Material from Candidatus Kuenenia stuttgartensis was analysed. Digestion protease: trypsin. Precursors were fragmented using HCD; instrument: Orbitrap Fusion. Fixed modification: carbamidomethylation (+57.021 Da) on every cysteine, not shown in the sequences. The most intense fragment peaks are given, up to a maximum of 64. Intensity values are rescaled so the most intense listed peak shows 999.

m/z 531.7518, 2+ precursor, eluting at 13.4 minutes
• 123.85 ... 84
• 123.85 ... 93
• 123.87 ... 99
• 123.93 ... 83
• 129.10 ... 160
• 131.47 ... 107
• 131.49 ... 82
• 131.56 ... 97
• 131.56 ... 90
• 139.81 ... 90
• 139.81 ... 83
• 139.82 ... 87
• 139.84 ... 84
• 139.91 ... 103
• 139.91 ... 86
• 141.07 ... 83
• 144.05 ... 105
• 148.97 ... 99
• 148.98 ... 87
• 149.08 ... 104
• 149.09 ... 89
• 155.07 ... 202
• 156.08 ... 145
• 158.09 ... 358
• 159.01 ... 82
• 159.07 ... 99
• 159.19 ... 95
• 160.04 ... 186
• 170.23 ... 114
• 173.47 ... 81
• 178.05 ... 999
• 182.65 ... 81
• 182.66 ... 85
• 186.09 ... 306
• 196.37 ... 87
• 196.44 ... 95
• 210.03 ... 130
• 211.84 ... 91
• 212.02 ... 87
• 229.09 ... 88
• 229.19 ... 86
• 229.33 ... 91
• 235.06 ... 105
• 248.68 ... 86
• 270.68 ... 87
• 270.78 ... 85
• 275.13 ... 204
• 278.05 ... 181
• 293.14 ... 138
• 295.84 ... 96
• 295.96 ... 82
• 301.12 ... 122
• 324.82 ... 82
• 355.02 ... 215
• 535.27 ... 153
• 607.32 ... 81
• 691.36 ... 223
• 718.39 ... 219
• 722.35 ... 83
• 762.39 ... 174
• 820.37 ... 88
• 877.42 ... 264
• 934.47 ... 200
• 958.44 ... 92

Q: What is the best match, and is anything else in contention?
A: NADAGVEIHH (99%)

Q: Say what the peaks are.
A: y1 (156.08); a2 (158.09); b2 (186.09); y2-H2O (275.13); y2 (293.14); b3 (301.12); y4 (535.27); y6 (691.36); y7 (762.39); y8 (877.42)

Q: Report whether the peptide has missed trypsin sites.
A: There are none.

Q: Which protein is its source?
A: Hydroxylamine oxidoreductase (hao, Q1PX48, Kuenenia stuttgartiensis), residues 527 to 536.

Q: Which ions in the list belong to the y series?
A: y1, y2, y4, y6, y7 and y8.